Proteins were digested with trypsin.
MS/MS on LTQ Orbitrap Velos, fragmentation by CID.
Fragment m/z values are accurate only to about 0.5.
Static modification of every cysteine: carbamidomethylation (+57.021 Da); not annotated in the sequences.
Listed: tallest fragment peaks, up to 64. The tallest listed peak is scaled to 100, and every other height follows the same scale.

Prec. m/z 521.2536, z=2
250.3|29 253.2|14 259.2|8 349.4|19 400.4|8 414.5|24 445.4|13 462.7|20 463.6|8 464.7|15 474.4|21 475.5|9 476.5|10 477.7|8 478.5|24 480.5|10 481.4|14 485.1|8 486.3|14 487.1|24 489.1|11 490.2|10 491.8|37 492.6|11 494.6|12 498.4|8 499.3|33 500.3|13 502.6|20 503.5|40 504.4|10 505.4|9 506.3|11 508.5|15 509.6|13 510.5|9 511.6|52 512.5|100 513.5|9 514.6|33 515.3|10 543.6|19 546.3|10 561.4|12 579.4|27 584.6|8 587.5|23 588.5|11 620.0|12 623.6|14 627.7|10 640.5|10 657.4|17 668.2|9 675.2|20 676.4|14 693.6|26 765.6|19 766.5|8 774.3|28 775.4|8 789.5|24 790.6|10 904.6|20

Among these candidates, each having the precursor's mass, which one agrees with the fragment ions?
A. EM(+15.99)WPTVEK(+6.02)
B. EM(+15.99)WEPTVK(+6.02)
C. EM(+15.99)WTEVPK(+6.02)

The answer is C, EM(+15.99)WTEVPK(+6.02). Matched b and y ions by option: 3 for A, 4 for B and 7 for C.

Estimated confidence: firm
Peak annotations: 250.3 y2 | 349.4 y3 | 478.5 y4 | 579.4 y5 | 765.6 y6 | 259.2 b2-H2O | 546.3 b4-H2O | 774.3 b6-H2O | 512.5 precursor-H2O++ | 766.5 y6 isotope | 775.4 b6-H2O isotope